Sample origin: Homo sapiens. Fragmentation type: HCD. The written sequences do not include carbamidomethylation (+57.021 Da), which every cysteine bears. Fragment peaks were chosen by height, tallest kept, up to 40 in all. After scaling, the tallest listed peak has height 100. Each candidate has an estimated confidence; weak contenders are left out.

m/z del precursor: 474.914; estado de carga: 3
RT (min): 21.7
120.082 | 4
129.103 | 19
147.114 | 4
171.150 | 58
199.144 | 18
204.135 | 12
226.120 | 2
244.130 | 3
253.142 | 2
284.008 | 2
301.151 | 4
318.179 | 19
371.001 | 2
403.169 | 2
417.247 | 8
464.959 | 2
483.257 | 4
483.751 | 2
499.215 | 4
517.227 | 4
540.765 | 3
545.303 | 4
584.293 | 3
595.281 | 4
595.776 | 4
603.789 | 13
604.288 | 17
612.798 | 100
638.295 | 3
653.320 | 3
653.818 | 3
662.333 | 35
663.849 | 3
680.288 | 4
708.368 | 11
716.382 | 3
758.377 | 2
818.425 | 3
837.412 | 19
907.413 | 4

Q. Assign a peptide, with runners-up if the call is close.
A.
1. VVGSDKEYQVNGK: 99%

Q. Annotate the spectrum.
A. [(129.103, "y1-H2O"), (147.114, "y1"), (171.150, "a2"), (199.144, "b2"), (204.135, "y2"), (244.130, "int. DK"), (301.151, "y3-NH3"), (318.179, "y3"), (417.247, "y4"), (483.257, "y8(2+)"), (540.765, "y9(2+)"), (545.303, "y5"), (584.293, "y10(2+)"), (603.789, "y11-H2O(2+)"), (604.288, "y11-NH3(2+)"), (612.798, "y11(2+)"), (653.320, "y12-H2O(2+)"), (653.818, "y12-NH3(2+)"), (662.333, "y12(2+)"), (708.368, "y6"), (837.412, "y7")]

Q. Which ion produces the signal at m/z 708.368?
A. Assignment for m/z 708.368: y6, i.e. the last 6 residues (YQVNGK), charge 1+.